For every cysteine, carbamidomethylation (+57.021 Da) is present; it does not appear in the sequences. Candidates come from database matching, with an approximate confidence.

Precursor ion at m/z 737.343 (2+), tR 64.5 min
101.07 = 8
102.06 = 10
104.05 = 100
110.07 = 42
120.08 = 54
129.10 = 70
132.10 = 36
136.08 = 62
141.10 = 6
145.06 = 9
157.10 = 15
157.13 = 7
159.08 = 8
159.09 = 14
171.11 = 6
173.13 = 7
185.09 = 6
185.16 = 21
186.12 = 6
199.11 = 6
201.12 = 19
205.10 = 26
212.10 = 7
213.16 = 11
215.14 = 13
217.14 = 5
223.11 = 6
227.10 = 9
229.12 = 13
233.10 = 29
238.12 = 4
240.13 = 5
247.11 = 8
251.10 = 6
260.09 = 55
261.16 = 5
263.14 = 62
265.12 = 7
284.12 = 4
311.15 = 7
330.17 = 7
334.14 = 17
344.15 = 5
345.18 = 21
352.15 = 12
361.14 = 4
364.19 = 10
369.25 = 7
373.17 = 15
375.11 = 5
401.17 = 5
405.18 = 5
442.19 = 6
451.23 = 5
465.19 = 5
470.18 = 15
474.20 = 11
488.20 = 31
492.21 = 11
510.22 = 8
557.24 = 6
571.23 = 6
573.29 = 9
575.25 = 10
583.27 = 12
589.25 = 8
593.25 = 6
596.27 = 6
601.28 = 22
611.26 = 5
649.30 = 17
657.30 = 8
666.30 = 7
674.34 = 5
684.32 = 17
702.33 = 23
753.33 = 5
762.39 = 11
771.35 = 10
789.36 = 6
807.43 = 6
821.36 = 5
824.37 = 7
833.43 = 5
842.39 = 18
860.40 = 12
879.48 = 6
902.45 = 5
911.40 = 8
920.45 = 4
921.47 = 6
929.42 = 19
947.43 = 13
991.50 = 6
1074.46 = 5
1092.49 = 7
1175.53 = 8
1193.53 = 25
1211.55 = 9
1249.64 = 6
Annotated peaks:
132.10 → y(1)
263.14 → y(2)
364.19 → y(3)
145.06 → b(2)
260.09 → b(3)
373.17 → b(4)
488.20 → b(5)
601.28 → b(6)
702.33 → b(7)
789.36 → b(8)
860.40 → b(9)
947.43 → b(10)
1211.55 → b(12)
596.27 → y(5)-H2O
470.18 → b(5)-H2O
583.27 → b(6)-H2O
684.32 → b(7)-H2O
771.35 → b(8)-H2O
842.39 → b(9)-H2O
929.42 → b(10)-H2O
1092.49 → b(11)-H2O
1193.53 → b(12)-H2O
345.18 → a(4)
573.29 → a(6)
674.34 → a(7)
159.08 → int(SA)
201.12 → int(DI-CO)
205.10 → int(TM-CO)
215.14 → int(LT)
223.11 → int(SY-CO)
229.12 → int(DI)
233.10 → int(TM)
247.11 → int(YT-H2O)
251.10 → int(SY)
265.12 → int(YT)
330.17 → int(DLT)
334.14 → int(SYT-H2O)
344.15 → int(DID)
352.15 → int(SYT)
401.17 → int(GDID)
104.05 → immonium M
136.08 → immonium Y
Suggested sequence: SGDIDLTSASYTMI
ID confidence: 99%
Formula: C62H100N14O25S; Matched intensity: 59%; Cleavages seen: 12 of 13; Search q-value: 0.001; From protein: Galectin-3 (LGALS3, P17931); Location: 237-250; Protein's organism: Homo sapiens; Residues whose order the peaks leave open: S1-G2

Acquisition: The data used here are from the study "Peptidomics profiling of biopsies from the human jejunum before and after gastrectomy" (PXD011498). organism=Homo sapiens. The sample: material: jejunum biopsy tissue; extract: peptides, guanidine HCl homogenate, acetonitrile precipitation, HLB solid phase extraction, reduced and alkylated. These peptides were analyzed without prior protease digestion. Recorded on Q Exactive.